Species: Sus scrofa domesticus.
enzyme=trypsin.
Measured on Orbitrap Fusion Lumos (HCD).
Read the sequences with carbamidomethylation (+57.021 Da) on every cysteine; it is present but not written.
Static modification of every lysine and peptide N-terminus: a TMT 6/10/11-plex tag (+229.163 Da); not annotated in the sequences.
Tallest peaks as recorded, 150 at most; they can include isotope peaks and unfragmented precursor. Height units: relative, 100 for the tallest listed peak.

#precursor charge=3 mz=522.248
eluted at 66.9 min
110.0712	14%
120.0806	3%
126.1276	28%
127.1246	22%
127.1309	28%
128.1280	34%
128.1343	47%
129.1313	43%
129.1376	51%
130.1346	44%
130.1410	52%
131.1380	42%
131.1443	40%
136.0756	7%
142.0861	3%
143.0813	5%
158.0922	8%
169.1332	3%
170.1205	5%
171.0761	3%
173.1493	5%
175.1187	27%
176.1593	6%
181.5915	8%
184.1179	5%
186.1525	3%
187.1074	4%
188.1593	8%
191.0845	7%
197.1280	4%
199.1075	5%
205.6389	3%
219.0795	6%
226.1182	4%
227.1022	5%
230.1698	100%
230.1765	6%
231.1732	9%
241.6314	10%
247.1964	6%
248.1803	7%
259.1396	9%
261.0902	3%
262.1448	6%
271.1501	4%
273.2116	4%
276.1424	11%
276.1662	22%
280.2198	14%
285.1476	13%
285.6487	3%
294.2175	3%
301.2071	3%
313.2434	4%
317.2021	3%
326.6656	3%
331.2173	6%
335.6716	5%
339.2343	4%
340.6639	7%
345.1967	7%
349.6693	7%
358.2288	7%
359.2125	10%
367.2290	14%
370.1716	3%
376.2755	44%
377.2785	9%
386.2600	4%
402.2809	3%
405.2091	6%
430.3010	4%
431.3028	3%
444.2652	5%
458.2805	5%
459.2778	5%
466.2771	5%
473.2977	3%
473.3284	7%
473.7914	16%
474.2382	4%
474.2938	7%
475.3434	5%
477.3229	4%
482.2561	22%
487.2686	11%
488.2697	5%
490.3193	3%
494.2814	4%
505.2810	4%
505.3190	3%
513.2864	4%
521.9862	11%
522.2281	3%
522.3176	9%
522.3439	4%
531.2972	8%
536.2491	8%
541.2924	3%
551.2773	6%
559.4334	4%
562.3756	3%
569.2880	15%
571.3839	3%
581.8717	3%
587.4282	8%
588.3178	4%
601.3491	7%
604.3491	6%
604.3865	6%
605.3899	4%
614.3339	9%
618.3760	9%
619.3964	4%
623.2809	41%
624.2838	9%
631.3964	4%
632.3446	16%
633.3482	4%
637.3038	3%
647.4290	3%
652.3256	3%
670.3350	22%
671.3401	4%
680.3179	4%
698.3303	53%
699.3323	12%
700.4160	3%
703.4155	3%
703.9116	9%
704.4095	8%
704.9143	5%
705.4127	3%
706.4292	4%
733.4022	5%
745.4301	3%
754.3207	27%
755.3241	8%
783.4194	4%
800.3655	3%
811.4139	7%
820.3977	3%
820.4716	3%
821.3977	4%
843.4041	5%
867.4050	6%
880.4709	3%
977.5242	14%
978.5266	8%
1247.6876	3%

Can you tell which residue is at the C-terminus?
Arginine, i.e. R.

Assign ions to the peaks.
175.1187	y1 +R
276.1662	y2 +T
405.2091	y3 +E
536.2491	y4 +M
623.2809	y5 +S
754.3207	y6 +M
867.4050	y7 +I
367.2290	b1 +H
184.1179	b1(2+)
482.2561	b2 +D
241.6314	b2(2+)
569.2880	b3 +S
285.1476	b3(2+)
698.3303	b4 +E
349.6693	b4(2+)
811.4139	b5 +I
158.0922	y1-NH3
259.1396	y2-NH3
551.2773	b3-H2O
276.1424	b3-H2O(2+)
680.3179	b4-H2O
340.6639	b4-H2O(2+)
339.2343	a1
541.2924	a3
670.3350	a4
783.4194	a5
110.0712	immonium H
230.1698	cleaved tag
126.1276	reporter ion
127.1246	reporter ion
127.1309	reporter ion
128.1280	reporter ion
128.1343	reporter ion
129.1313	reporter ion
129.1376	reporter ion
130.1346	reporter ion
130.1410	reporter ion
131.1380	reporter ion
131.1443	reporter ion
231.1732	cleaved tag M+1
285.6487	b3(2+) M+1
624.2838	y5 M+1
671.3401	a4 M+1
699.3323	b4 M+1
755.3241	y6 M+1

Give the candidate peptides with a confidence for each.
HDSEIMSMETR
Match confidence: 0.99
Competing matches: none

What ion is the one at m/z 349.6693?
The signal at m/z 349.6693 is annotated b4(2+): the first 4 residues (HDSE), charge 2+.

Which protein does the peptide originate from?
Synaptopodin-2 (SYNPO2, A0A4X1V8J5), residues 1228 to 1238.

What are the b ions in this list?
b1, b2, b3, b4 and b5.